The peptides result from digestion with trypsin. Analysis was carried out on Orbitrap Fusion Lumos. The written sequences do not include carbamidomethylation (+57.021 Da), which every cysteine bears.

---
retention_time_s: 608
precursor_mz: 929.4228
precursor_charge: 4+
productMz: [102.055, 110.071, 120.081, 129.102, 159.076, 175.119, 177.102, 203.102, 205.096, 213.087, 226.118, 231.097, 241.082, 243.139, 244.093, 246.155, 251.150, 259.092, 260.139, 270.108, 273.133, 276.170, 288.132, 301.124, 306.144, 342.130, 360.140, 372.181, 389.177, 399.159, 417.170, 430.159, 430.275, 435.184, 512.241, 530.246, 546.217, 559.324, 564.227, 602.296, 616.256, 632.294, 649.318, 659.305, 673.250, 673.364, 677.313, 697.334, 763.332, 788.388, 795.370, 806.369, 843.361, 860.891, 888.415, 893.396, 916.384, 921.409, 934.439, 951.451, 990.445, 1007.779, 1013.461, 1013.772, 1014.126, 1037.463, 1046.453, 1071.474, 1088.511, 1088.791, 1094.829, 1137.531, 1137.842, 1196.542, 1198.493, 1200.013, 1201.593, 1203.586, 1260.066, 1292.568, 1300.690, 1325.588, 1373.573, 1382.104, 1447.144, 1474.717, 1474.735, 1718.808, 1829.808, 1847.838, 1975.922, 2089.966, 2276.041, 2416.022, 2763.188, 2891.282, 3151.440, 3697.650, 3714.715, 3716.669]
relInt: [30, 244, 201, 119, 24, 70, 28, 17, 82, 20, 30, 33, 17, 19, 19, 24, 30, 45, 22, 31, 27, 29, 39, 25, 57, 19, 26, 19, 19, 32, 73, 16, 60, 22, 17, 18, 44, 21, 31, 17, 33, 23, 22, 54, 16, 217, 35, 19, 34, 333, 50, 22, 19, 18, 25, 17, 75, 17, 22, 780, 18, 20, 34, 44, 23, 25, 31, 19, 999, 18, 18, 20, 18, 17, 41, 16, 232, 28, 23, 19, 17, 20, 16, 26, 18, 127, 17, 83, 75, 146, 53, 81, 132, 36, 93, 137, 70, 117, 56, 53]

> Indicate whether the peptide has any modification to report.
The answer is no.

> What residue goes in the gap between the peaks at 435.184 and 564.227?
The gap comes to 129.043. The residue that fits is glutamate (E), residue mass 129.043.

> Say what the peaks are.
- 175.12: y1
- 246.16: y2
- 430.28: y4
- 559.32: y5
- 673.36: y6
- 788.39: y7
- 951.45: y8
- 1088.51: y9
- 1201.59: y10
- 1474.74: y13
- 795.37: y14++
- 1718.81: y15
- 1847.84: y16
- 1975.92: y17
- 659.31: y17+++
- 2089.97: y18
- 697.33: y18+++
- 2276.04: y20
- 1260.07: y22++
- 2763.19: y24
- 1382.10: y24++
- 2891.28: y25
- 1013.46: y26+++
- 3151.44: y27
- 205.10: b2
- 306.14: b3
- 435.18: b4
- 564.23: b5
- 677.31: b6
- 1196.54: b10
- 1071.47: y9-NH3
- 1829.81: y16-H2O
- 1373.57: y24-NH3++
- 288.13: b3-H2O
- 417.17: b4-H2O
- 546.22: b5-H2O
- 806.37: b7-H2O
- 1292.57: b11-H2O
- 177.10: a2
- 649.32: a6
- 159.08: internal-GT
- 203.10: internal-TE-CO
- 213.09: internal-TE-H2O
- 231.10: internal-TE
- 241.08: internal-EE-H2O
- 244.09: internal-EN
- 251.15: internal-IH
- 259.09: internal-EE
- 276.17: internal-FK
- 342.13: internal-TEE-H2O
- 360.14: internal-TEE
- 430.16: internal-ENEG
- 102.06: immonium E
- 110.07: immonium H
- 120.08: immonium F

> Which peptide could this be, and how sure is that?
FGTEELFKDENEGENKEEDSSVIHYDNEAIAR
Match confidence: secure